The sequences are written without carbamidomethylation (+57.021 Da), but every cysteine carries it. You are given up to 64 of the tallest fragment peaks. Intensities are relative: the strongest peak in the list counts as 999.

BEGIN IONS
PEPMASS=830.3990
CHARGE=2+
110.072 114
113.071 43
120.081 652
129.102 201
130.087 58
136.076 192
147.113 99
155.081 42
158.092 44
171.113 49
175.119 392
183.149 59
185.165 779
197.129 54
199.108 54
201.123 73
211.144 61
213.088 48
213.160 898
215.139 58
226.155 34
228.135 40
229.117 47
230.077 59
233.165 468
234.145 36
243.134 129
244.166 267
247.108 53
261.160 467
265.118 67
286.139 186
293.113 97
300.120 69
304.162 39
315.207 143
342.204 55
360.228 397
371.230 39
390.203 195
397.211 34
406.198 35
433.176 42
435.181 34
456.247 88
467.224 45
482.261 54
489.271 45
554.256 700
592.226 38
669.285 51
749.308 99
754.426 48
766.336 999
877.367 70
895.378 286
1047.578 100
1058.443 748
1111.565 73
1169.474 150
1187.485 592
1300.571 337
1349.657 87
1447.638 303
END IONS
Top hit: VIFLEYEPDSYER 0.99
Modified residues: none
Calculated mass: 1658.7828 Da
Mass error: +0.4 ppm
Bond coverage: 11 of 12
Observed mass: 1658.783 Da
Peptide ends: one end was not made by the enzyme
Order not fixed by the main ion series: V1-I2
Explained peaks: 120.08 [imm(F)]; 136.08 [imm(Y)]; 158.09 [y1-NH3]; 175.12 [y1]; 185.17 [a2]; 213.09 [internal PD]; 213.16 [b2]; 215.14 [internal LE-CO]; 233.17 [internal IF-CO]; 243.13 [internal LE]; 261.16 [internal IF]; 265.12 [internal EY-CO]; 293.11 [internal EY]; 300.12 [internal PDS]; 304.16 [y2]; 360.23 [b3]; 390.20 [internal FLE]; 406.20 [internal LEY]; 467.22 [y3]; 554.26 [y4]; 592.23 [internal PDSYE]; 669.29 [y5]; 749.31 [y6-NH3]; 766.34 [y6]; 877.37 [y7-H2O]; 895.38 [y7]; 1058.44 [y8]; 1169.47 [y9-H2O]; 1187.49 [y9]; 1300.57 [y10]; 1447.64 [y11]

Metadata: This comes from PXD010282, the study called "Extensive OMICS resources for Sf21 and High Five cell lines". Species in the dataset: Spodoptera frugiperda and Trichoplusia ni. Recorded for this sample: strain: Sf21; material: cells; extract: tryptic peptides, high pH reversed-phase prefractionated; method: MaxQuant Andromeda peak list, HCD FTMS. The enzyme used for digestion was trypsin. The peak lists were processed by MaxQuant, which moves fragments of known charge to their 1+ m/z.